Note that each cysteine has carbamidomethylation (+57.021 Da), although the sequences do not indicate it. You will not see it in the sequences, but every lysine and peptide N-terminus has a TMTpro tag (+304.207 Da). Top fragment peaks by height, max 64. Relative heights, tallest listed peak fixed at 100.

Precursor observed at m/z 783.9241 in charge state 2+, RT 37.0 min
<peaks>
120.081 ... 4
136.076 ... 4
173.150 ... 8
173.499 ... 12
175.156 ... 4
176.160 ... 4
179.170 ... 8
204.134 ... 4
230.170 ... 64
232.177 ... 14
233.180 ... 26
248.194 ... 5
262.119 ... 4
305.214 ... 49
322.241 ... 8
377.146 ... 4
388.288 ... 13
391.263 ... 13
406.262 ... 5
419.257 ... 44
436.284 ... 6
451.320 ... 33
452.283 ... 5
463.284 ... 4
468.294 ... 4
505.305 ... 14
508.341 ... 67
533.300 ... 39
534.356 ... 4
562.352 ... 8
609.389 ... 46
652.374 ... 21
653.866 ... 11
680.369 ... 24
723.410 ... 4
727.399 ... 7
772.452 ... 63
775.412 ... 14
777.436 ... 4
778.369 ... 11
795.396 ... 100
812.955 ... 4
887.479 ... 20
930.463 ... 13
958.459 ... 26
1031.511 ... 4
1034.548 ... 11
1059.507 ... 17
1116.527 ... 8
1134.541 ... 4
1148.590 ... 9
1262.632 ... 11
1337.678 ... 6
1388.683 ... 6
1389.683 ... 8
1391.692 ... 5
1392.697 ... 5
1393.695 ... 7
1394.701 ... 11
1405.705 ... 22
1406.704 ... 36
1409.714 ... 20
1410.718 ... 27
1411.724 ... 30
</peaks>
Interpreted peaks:
| m/z | ion |
|---|---|
| 120.081 | immonium F |
| 136.076 | immonium Y |
| 262.119 | internal NF |
| 305.214 | tag ion |
| 377.146 | internal NFD |
| 391.263 | a1 |
| 419.257 | b1 |
| 451.320 | y1 |
| 505.305 | a2 |
| 508.341 | y2 |
| 533.300 | b2 |
| 609.389 | y3 |
| 652.374 | a3 |
| 680.369 | b3 |
| 772.452 | y4 |
| 775.412 | parent-NH3^2 |
| 778.369 | b4-NH3 |
| 795.396 | b4 |
| 887.479 | y5 |
| 930.463 | a5 |
| 958.459 | b5 |
| 1031.511 | a6 |
| 1034.548 | y6 |
| 1059.507 | b6 |
| 1116.527 | b7 |
| 1148.590 | y7 |
Top candidate: NNFDYTGK - 99%
Chemical formula: C58[13C]14H109N13[15N]4O21; Calculated monoisotopic mass: 1565.8335 Da; Precursor error: +0.1 ppm; Share of listed intensity explained: 60%; Bond coverage: 7 of 7; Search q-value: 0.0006; Measured neutral mass: 1565.834 Da; Order not shown by the fragments: none

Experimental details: Sample organism: Rattus norvegicus. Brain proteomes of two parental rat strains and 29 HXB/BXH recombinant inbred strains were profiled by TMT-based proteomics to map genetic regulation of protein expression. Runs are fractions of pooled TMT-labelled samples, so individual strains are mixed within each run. Peptides were generated by digestion with trypsin. Instrument: Orbitrap Fusion; fragmentation: HCD.